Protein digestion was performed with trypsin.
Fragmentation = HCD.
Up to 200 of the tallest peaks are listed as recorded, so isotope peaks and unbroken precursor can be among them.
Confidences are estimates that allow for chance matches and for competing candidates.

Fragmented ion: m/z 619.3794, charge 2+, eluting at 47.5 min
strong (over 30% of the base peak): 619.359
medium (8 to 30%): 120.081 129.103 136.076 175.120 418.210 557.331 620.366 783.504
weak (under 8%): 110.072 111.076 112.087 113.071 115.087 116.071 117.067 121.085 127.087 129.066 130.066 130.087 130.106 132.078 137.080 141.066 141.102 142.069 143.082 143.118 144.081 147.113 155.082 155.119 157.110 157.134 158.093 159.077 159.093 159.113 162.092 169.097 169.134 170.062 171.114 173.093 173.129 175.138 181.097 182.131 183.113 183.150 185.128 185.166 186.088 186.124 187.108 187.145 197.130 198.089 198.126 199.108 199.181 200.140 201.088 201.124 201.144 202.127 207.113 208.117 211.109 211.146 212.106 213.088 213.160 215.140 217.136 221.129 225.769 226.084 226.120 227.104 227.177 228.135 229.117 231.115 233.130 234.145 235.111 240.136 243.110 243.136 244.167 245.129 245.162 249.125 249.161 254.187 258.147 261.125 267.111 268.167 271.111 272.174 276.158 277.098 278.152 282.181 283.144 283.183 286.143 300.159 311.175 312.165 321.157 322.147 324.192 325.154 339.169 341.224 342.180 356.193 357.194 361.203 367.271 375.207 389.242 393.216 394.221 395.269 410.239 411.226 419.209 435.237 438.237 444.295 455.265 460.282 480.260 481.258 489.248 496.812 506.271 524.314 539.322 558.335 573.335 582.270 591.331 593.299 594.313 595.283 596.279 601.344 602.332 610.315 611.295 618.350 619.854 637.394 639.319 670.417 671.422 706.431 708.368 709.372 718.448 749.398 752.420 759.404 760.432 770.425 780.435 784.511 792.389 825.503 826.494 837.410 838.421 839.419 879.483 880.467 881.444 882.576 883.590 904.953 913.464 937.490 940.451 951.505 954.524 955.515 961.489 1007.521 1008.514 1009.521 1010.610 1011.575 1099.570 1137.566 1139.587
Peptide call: LNQVLLPALEK
Certainty: 0.50
Close rivals: LNQVLIPALEK [0.50]
These differ only by I and L, which have the same mass.
Observed mass: 1236.744 Da
Fragment assignments for the first candidate:
129.10 → y(1)-H2O+
130.09 → y(1)-NH3+
130.11 → y(1)-H2O+ 13C
147.11 → y(1)+
200.14 → a(2)+
201.14 → a(2)+ 13C
211.11 → b(2)-NH3+
228.14 → b(2)+
258.15 → y(2)-H2O+
276.16 → y(2)+
282.18 → internal LPA
283.18 → internal LPA 13C
339.17 → b(3)-NH3+
342.18 → internal NQV
356.19 → b(3)+
357.19 → b(3)+ 13C
389.24 → y(3)+
395.27 → internal LLPA
411.23 → internal PALE
438.24 → b(4)-NH3+
455.27 → b(4)+
460.28 → y(4)+
496.81 → y(9)-H2O++
539.32 → y(5)-H2O+
557.33 → y(5)+
558.34 → y(5)+ 13C
670.42 → y(6)+
671.42 → y(6)+ 13C
783.50 → y(7)+
784.51 → y(7)+ 13C
882.58 → y(8)+